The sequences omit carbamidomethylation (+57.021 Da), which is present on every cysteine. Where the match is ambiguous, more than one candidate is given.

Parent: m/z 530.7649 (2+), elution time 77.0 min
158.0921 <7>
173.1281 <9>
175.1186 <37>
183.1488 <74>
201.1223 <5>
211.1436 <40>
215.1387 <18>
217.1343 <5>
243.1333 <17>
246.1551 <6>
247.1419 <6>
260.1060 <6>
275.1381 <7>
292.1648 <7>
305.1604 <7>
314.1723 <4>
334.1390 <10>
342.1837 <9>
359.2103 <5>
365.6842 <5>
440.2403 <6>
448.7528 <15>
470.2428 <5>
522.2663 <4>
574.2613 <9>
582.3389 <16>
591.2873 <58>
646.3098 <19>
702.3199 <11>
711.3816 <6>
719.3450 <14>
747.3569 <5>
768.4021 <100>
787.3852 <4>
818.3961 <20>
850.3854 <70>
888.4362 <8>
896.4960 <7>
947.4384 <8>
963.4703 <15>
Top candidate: IEATPMGWR
Assignment confidence: 98%
Modified residues: none; Elemental formula: C47H73N13O13S; Backbone bonds with an ion: 5 of 8; Taxon: Ruegeria pomeroyi; Residues whose order the peaks leave open: P5-W8
Peak annotations:
| m/z | ion |
|---|---|
| 175.1186 | y1+ |
| 818.3961 | y7+ |
| 646.3098 | y5+ |
| 215.1387 | a2+ |
| 243.1333 | b2+ |
| 947.4384 | y8+ |
| 158.0921 | y1-NH3+ |
| 747.3569 | y6+ |
| 314.1723 | b3+ |
Probable co-eluting peptide: PIMQPFGDR (2+, m/z 530.77): b2+ 211.1436, b3+ 342.1837, b4+ 470.2428, y5+ 591.2873, y6+ 719.3450, y7+ 850.3854, y8+ 963.4703

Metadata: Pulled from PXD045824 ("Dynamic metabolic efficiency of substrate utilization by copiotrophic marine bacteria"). The study covers Alteromonas macleodii and Ruegeria pomeroyi DSS-3. The sample was digested using trypsin. MS instrument: Orbitrap Fusion.